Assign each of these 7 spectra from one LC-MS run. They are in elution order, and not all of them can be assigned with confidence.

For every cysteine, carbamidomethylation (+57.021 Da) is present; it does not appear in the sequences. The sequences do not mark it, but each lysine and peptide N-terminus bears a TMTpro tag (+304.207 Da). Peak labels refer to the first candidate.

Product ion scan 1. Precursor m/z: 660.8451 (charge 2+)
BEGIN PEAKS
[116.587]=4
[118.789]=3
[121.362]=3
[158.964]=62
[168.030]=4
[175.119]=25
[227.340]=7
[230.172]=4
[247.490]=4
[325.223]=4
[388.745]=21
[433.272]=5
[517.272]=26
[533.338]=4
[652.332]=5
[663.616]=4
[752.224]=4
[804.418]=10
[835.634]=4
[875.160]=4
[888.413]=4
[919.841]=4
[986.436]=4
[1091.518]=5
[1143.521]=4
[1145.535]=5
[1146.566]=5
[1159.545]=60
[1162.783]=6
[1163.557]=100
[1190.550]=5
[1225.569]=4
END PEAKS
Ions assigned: none
Interpretation: none found

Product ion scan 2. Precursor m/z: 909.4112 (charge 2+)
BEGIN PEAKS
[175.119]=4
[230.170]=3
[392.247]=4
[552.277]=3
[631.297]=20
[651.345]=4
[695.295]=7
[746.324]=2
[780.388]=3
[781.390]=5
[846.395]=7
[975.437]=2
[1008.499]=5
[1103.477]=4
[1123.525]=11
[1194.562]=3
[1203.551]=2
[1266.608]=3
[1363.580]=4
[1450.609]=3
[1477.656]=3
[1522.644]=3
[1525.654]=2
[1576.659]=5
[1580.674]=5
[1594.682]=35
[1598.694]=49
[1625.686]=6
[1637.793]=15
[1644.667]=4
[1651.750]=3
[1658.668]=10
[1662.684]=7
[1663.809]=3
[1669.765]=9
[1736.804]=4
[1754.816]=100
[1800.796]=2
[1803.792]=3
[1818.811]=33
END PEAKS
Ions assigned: none
Interpretation: not identified

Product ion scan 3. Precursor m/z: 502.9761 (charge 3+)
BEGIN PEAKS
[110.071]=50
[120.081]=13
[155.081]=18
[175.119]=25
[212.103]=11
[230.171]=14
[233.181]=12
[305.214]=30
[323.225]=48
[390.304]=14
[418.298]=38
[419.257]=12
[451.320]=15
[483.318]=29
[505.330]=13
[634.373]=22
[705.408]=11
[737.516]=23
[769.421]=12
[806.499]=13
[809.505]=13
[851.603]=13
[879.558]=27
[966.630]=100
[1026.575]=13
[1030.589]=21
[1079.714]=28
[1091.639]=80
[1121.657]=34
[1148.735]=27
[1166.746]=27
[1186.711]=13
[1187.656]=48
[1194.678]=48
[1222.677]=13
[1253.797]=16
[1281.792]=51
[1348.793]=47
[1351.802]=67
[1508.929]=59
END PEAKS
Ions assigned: none
Interpretation: no reliable match

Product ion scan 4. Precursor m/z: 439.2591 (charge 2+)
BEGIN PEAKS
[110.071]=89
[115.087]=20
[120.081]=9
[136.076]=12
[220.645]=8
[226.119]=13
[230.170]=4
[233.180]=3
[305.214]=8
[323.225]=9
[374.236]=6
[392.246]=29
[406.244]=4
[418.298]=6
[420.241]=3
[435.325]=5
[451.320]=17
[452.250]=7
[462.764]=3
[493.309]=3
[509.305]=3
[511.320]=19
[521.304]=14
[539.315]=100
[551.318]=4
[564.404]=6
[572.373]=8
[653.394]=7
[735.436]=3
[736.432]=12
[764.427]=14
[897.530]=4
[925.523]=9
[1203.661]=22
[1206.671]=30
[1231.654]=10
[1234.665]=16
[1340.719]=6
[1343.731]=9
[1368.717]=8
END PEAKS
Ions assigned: none
Interpretation: no confident match

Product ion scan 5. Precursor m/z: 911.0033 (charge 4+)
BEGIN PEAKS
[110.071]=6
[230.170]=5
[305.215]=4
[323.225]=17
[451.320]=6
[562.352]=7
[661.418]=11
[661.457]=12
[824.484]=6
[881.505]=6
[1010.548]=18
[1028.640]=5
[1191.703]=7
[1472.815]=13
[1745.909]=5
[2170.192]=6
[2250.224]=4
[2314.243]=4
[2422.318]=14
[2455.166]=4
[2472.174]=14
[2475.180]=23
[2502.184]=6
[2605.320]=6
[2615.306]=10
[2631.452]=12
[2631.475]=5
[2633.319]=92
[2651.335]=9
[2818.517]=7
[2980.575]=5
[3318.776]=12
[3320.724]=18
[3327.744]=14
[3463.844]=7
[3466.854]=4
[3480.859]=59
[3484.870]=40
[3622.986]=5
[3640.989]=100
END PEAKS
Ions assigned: none
Interpretation: unidentified

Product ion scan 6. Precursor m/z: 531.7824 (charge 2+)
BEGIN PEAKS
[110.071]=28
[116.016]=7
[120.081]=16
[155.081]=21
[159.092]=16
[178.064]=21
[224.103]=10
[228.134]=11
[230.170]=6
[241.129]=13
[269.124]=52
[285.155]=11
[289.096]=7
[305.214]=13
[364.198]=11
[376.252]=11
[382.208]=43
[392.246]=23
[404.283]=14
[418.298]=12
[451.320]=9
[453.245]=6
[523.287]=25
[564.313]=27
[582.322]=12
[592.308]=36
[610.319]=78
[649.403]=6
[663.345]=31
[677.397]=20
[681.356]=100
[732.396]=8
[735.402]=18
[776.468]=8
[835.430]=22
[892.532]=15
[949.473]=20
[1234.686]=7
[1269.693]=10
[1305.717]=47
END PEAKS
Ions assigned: none
Interpretation: unknown

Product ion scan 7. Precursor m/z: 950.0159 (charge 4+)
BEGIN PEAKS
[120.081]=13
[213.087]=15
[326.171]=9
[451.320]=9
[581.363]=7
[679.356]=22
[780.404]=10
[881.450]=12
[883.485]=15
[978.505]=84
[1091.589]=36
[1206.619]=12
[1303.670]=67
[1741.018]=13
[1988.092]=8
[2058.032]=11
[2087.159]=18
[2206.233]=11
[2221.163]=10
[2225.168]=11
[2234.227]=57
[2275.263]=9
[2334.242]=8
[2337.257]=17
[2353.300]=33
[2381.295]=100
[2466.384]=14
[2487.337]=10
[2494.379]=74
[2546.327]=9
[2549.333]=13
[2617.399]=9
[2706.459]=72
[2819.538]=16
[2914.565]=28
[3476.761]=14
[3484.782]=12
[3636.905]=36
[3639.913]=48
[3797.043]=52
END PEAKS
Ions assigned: none
Interpretation: not identified

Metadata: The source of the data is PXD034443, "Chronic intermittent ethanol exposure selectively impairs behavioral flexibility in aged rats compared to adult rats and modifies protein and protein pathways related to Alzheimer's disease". The biological source of the sample is Rattus norvegicus. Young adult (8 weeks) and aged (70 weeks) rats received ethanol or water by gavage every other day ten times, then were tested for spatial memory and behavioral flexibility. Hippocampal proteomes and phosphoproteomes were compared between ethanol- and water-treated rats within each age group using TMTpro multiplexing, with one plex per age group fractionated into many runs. Experimental condition: material: hippocampus; time: aged (70 weeks old at start); tmt mix: ethanol gavage and water gavage rats; fraction: 5. The enzyme used for digestion was trypsin. Which instrument? Q Exactive HF.